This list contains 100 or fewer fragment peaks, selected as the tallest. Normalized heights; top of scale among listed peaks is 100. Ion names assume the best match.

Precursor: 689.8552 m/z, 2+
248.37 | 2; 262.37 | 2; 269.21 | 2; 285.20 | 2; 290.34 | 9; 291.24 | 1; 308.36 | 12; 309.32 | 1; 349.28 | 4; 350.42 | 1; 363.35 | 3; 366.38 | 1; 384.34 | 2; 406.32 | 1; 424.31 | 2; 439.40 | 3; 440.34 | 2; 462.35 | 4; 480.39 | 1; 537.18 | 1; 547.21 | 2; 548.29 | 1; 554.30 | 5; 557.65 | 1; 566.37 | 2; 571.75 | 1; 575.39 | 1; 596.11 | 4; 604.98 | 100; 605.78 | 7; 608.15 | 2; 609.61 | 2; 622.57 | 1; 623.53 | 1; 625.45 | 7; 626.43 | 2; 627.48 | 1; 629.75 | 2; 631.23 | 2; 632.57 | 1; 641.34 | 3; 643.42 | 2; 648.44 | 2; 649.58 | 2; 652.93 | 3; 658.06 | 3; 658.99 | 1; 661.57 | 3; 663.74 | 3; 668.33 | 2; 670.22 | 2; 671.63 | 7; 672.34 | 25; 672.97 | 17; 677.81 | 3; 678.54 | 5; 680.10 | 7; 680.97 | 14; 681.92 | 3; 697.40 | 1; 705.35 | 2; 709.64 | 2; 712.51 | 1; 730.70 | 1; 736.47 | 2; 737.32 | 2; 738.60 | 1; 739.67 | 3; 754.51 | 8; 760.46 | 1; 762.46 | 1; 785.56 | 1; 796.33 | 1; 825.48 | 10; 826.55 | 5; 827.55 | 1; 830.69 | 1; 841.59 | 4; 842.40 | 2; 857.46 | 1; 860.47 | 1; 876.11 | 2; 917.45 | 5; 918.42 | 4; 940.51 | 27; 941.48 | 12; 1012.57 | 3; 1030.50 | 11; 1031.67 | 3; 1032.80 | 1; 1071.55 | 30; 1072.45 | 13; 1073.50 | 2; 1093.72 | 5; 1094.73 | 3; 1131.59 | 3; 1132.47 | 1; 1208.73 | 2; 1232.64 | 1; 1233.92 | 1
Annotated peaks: 290.34 [b3-H2O] | 308.36 [b3] | 349.28 [y3] | 350.42 [y3 iso1] | 439.40 [b4] | 462.35 [y4] | 554.30 [b5] | 604.98 [y10²⁺] | 625.45 [y5] | 626.43 [y5 iso1] | 641.34 [b6] | 661.57 [y11²⁺] | 680.97 [parent-H2O²⁺] | 736.47 [b7-H2O] | 754.51 [b7] | 825.48 [y7] | 826.55 [y7 iso1] | 917.45 [b8] | 940.51 [y8] | 941.48 [y8 iso1] | 1012.57 [b9-H2O] | 1030.50 [b9] | 1031.67 [b9 iso1] | 1071.55 [y9] | 1072.45 [y9 iso1] | 1131.59 [b10] | 1132.47 [b10 iso1] | 1208.73 [y10]
Putative peptide: GLHMDSLYITTK (confidence 0.99)
PTMs: none
Elemental formula: C61H99N15O19S
Calculated monoisotopic mass: 1377.6962 Da
Precursor mass error: -0.3 ppm
Intensity explained: 62%
Cleavages seen: 10 of 11
Neutral mass: 1377.696 Da

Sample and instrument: Species listed for the study: Bathymodiolus thermophilus and Bathymodiolus azoricus. Experimental condition: material: gill tissue. Digestion was done with trypsin. Fragment masses are of low resolution, good to about 0.5 m/z.